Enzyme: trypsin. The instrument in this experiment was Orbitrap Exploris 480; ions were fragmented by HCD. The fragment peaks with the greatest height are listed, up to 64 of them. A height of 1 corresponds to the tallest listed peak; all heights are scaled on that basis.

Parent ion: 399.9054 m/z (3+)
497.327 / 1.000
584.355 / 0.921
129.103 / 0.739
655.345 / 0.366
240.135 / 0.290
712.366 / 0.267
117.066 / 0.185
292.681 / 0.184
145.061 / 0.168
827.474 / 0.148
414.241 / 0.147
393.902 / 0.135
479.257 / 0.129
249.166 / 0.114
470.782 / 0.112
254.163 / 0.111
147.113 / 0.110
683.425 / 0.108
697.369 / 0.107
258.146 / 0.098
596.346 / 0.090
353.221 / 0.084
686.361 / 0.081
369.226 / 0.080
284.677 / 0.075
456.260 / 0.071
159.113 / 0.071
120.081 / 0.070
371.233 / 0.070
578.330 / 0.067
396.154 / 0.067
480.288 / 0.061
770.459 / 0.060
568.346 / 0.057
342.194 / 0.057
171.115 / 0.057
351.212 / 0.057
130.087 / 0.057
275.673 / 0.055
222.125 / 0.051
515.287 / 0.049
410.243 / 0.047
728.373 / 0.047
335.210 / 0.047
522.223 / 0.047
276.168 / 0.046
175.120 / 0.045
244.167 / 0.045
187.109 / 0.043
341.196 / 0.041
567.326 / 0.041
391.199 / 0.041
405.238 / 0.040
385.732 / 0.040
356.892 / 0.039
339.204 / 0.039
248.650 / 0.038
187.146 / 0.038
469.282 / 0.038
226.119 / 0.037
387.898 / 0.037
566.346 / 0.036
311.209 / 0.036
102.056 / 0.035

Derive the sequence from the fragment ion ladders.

A neutral mass of 1196.694 Da follows from the precursor at m/z 399.9054 with charge 3+.

Series: y; read from: C-terminus; start: water plus a proton (19.018):
y1 147.113: +128.095 = K
y2 244.167: +97.054 = P
y4 497.327: +253.160 = a gap that could be P + R
y5 584.355: +87.028 = S
y6 683.425: +99.070 = V
y7 770.459: +87.034 = S
y8 827.474: +57.015 = G
From: last y ion; to: whole peptide (MH+); difference: 370.23 = an unread stretch

b series, read from the N-terminus, starting from a proton (1.007):
b2 258.146: +257.139 = a gap that could be E + K, or R + T
b3 371.233: +113.087 = L/I
b5 515.287: +144.054 = a gap that could be G + S

These steps get as far as {257.139}LGSVS{253.160}PK, leaving the gaps open. L stands for leucine or isoleucine, which have the same mass.

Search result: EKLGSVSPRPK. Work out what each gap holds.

257.139 = EK (calculated 257.138)
253.160 = PR (calculated 253.154)
Whole peptide: calculated 1196.688 Da, measured 1196.694.

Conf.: 0.99
Peak assignments:
497.33,y4
584.36,y5
129.10,y1-H2O
240.14,b2-H2O
117.07,int GS-CO
292.68,y5^2
145.06,int GS
827.47,y8
414.24,y8^2
393.90,precursor-H2O^3
249.17,y4^2
470.78,y9^2
254.16,int PR
147.11,y1
683.43,y6
258.15,b2
596.35,b6-H2O
353.22,b3-H2O
159.11,int SV-CO
371.23,b3
480.29,y4-NH3
770.46,y7
342.19,b7-H2O^2
171.12,int LG
130.09,y1-NH3
515.29,b5
410.24,b4-H2O
244.17,y2
187.11,int SV
341.20,int SPR
567.33,y5-NH3
405.24,y8-H2O^2
385.73,y7^2
356.89,y10^3
566.35,y5-H2O
102.06,a1